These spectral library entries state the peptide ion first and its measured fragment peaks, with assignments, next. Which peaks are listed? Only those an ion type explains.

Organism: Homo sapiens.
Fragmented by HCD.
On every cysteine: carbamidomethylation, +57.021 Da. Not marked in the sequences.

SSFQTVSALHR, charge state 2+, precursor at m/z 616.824
120.081 / 100.0 "Imm-F"
147.076 / 8.1 "a2+"
173.129 / 9.7 "internal TV-CO"
175.072 / 9.8 "b2+"
175.119 / 35.8 "y1+"
201.124 / 7.2 "internal TV"
276.135 / 23.5 "internal FQ"
295.151 / 7.7 "y2-NH3+"
304.130 / 19.1 "b3-H2O+"
312.178 / 15.2 "y2+"
425.263 / 9.4 "y3+"
447.250 / 8.9 "y8-H2O++"
496.299 / 10.5 "y4+"
583.332 / 65.9 "y5+"
682.400 / 39.9 "y6+"
783.448 / 76.7 "y7+"
893.493 / 7.1 "y8-H2O+"
894.482 / 17.3 "y8-NH3+"
911.507 / 30.5 "y8+"
Confidence: 99%